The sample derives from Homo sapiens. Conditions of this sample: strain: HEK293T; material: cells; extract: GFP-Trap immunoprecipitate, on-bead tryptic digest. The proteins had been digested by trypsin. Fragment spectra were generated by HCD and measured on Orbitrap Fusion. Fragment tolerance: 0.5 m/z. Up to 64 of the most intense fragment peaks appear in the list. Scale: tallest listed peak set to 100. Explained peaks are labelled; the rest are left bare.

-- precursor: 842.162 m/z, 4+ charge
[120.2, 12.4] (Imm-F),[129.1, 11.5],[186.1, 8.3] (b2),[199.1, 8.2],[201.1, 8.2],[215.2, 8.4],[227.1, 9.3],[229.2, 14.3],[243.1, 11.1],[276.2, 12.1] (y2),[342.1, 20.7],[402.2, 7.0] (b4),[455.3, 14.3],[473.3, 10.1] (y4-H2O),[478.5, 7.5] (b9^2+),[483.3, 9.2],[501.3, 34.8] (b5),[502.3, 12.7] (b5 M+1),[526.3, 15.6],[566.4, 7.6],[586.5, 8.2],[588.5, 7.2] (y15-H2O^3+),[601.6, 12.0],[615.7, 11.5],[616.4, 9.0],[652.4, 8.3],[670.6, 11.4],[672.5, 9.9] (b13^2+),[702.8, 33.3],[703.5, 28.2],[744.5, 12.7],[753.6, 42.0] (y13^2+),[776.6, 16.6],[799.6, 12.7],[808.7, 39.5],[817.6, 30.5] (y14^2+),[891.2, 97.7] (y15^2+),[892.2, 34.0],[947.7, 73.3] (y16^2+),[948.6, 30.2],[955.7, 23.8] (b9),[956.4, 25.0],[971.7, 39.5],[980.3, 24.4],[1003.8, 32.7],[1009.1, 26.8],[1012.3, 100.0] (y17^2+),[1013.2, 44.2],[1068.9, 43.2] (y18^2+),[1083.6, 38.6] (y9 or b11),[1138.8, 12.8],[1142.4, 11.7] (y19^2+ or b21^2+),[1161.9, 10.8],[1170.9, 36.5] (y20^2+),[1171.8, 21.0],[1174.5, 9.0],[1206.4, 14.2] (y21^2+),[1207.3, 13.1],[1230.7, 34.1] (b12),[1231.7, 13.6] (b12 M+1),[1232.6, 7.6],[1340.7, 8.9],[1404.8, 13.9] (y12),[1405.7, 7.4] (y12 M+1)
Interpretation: GKSEVPEDLAGFIELFQTPSHTKESM(ox)TNEK (confidence 99%)
Monoisotopic mass: 3364.6133 Da
Matched intensity: 51%
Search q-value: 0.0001
From protein: Proliferation marker protein Ki-67 (MKI67, P46013)
Location: 1702-1731
Precursor neutral mass: 3364.619 Da
Order taken from the database: G1-K2, S3-E4, P6-L9, G11-F12, P19-N28, E29-K30